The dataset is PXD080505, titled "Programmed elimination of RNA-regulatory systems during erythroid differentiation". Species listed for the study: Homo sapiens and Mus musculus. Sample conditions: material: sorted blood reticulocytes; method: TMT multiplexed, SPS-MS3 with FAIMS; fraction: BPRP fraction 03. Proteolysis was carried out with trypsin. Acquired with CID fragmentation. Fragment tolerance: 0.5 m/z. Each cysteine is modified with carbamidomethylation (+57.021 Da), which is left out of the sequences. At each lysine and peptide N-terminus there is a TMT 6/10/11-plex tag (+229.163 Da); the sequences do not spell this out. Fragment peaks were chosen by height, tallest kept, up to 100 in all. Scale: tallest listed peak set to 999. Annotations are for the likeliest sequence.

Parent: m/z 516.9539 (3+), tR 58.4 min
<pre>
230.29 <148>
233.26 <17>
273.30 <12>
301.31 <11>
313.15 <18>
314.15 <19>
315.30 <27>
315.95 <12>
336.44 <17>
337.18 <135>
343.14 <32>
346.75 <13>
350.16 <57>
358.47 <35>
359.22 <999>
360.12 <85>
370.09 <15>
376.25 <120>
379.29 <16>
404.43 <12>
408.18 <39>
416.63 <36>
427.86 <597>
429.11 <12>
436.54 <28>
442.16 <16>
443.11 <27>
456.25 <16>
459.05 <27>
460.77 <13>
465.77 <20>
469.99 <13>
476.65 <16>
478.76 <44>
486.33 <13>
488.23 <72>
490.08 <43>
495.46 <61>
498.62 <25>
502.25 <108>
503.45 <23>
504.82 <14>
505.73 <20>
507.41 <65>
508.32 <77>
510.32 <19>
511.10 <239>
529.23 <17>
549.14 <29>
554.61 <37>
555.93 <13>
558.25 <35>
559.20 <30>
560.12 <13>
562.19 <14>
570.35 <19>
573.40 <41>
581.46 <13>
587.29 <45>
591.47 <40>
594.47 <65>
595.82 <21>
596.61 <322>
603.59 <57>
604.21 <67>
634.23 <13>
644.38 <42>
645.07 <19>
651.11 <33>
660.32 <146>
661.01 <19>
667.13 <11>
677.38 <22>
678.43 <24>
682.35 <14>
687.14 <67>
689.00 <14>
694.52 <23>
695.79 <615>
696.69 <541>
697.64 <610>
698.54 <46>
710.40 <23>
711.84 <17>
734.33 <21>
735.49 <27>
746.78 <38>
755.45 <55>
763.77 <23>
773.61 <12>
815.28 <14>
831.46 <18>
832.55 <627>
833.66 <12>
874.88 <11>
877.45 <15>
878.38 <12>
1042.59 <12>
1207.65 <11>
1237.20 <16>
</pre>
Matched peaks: y1+ (376.25), y2+ (507.41), y3+ (594.47), y5+ (832.55), y7++ (554.61), b4++ (359.22), b5++ (427.86), y4-NH3+ (678.43), a1+ (315.30), precursor-H2O+++ (511.10), y5+ iso1 (833.66)
Peptide: LVQFDTSMK plus a sodium ion in place of a proton (+21.982 Da), site not determined, probability 90%
Protein's organism: Mus musculus